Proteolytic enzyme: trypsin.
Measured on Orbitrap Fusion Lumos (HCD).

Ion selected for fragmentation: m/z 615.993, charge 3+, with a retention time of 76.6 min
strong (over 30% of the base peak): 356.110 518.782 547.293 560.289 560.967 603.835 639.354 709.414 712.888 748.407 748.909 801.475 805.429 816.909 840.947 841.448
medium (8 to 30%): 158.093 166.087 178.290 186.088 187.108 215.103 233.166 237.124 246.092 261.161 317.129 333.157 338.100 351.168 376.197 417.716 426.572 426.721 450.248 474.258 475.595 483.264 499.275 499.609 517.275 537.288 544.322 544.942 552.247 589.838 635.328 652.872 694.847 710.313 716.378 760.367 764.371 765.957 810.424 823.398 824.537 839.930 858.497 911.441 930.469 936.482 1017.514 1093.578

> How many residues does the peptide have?
Residues: 18.

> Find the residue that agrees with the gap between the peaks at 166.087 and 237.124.
Gap of 71.037 observed, consistent with residue mass 71.037 for alanine (A).

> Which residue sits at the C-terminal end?
F, phenylalanine.

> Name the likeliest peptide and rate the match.
#1 ERVHSAATIAGIAFANAF (firm)

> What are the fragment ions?
ion	m/z
y1	166.087
y2	237.124
y3	351.168
y8	810.424
b7++	376.197
b8++	426.721
b9++	483.264
b10++	518.782
b11	1093.578
b11++	547.293
b12++	603.835
b13++	639.354
b14++	712.888
b15++	748.407
b16++	805.429
b17++	840.947
y3-H2O	333.157
y5-NH3	552.247
b8-H2O++	417.716
b9-H2O++	474.258
b15++ M+1	748.909
b17++ M+1	841.448

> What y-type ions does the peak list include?
y1, y2, y3 and y8.